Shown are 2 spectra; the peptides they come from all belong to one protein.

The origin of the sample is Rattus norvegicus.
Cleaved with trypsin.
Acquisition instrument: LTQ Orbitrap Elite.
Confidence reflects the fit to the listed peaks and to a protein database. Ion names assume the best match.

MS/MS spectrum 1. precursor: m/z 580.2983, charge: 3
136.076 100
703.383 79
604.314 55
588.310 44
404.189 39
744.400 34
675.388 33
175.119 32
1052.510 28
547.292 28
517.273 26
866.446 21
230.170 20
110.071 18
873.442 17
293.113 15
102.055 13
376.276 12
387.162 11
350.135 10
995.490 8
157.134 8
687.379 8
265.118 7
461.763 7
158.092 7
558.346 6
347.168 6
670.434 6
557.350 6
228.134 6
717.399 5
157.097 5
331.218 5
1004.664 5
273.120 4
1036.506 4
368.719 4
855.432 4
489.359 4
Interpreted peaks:
- 175.119: y(1) +R
- 347.168: y(3) +GD
- 404.189: y(4) +G
- 517.273: y(5) +I
- 588.310: y(6) +A
- 687.379: y(7) +V
- 744.400: y(8) +G
- 873.442: y(9) +E
- 1036.506: y(10) +Y
- 331.218: b(1) +[+229.1629]-T
- 547.292: b(3) +TD
- 604.314: b(4) +G
- 703.383: b(5) +V
- 866.446: b(6) +Y
- 995.490: b(7) +E
- 1052.510: b(8) +G
- 158.092: y(1)-17
- 273.120: y(2)-17
- 387.162: y(4)-17
- 855.432: y(9)-18
- 675.388: a(5)
- 157.097: internal GV
- 228.134: internal GVA
- 265.118: internal YE-28
- 293.113: internal YE
- 350.135: internal YEG
- 102.055: immonium E
- 136.076: immonium Y
- 230.170: intact tag
Candidate: [+229.1629]-TTDGVYEGVAIGGDR, 99%

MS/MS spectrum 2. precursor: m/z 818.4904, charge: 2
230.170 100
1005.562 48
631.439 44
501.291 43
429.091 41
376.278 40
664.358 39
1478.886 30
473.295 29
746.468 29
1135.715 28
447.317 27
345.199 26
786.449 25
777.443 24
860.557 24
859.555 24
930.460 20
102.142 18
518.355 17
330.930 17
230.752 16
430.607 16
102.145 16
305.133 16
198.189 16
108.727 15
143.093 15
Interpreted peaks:
- 376.278: y(1) +K[+229.1629]
- 447.317: y(2) +A
- 518.355: y(3) +A
- 631.439: y(4) +L
- 746.468: y(5) +D
- 859.555: y(6) +L
- 1135.715: y(8) +YI
- 345.199: b(1) +[+229.1629]-D
- 501.291: b(3) +GV
- 664.358: b(4) +Y
- 777.443: b(5) +I
- 1005.562: b(7) +LD
- 473.295: a(3)
- 860.557: y(6) iso1
Candidate: [+229.1629]-DGVYILDLAAK[+229.1629], 99%

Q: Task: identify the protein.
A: ATP-citrate synthase (Acly, P16638).

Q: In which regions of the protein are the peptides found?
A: DGVYILDLAAK (210-220), TTDGVYEGVAIGGDR (676-690).

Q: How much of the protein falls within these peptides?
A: The coverage comes to 26 of 1100 residues, or 2%.